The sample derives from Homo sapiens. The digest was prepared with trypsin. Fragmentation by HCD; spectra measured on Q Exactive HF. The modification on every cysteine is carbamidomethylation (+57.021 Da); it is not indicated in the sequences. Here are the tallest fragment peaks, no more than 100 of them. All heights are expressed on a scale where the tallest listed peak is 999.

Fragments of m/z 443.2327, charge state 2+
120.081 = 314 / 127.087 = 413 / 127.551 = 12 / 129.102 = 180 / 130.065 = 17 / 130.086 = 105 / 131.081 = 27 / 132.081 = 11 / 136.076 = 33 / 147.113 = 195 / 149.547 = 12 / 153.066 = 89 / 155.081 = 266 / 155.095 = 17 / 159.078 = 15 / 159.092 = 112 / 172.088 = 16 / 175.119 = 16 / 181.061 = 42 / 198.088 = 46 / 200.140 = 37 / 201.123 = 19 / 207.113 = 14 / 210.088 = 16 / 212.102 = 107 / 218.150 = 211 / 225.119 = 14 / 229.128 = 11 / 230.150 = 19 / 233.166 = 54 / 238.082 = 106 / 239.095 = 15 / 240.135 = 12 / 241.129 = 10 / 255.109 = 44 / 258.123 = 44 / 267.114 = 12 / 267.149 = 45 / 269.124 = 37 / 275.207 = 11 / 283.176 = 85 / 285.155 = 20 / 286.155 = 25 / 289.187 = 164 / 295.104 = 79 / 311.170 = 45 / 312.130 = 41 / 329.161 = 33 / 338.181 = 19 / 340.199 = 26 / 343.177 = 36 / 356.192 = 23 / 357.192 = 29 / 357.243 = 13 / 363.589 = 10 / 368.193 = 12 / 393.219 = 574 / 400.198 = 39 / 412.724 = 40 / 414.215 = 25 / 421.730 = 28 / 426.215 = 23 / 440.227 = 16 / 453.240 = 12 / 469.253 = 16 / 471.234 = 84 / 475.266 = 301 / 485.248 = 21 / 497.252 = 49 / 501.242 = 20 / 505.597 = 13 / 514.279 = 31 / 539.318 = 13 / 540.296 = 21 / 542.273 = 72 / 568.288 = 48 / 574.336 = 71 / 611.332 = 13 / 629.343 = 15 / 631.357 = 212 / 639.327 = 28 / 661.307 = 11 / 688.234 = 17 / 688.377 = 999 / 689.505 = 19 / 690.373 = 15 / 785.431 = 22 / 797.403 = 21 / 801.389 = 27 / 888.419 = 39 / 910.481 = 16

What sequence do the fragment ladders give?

Precursor at m/z 443.2327 and 2+, hence neutral mass 884.451 Da.

The y-ion series, read from the C-terminus, with a start of 19.018 (water plus a proton):
y1 147.113: +128.095 = K
y2 218.150: +71.037 = A
y3 289.187: +71.037 = A
y4 475.266: +186.079 = W
y5 574.336: +99.070 = V
y6 631.357: +57.021 = G
y7 688.377: +57.020 = G
y8 785.431: +97.054 = P
From the final y ion to the full peptide (MH+): 100.03 = G with the terminal +43.01

The b series goes from the N-terminus, and its starting value is a proton (1.007):
b? 198.088: +197.081 = a gap, not read here
b? 255.109: +57.021 = G
b? 312.130: +57.021 = G

matched_peptide = [+43.0058]-GPGGVWAAK; calculated_mass = 884.450 Da.

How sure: 85%
Annotated peaks:
688.377	y7
393.219	y8²⁺
127.087	int(PG-CO)
475.266	y4
155.081	int(PG)
631.357	y6
218.150	y2
147.113	y1
129.102	y1-H2O
289.187	y3
159.092	immonium W
212.102	int(PGG)
130.086	y1-NH3
574.336	y5
497.252	int(PGGVW)
568.288	int(PGGVWA)
198.088	b2
311.170	int(PGGV)
258.123	int(WA)
255.109	b3
312.130	b4
400.198	int(GGVW)
200.140	y2-H2O
343.177	int(GVW)
329.161	int(WAA)
357.192	int(VWA)
414.215	int(GVWA)
286.155	int(VW)
785.431	y8
201.123	y2-NH3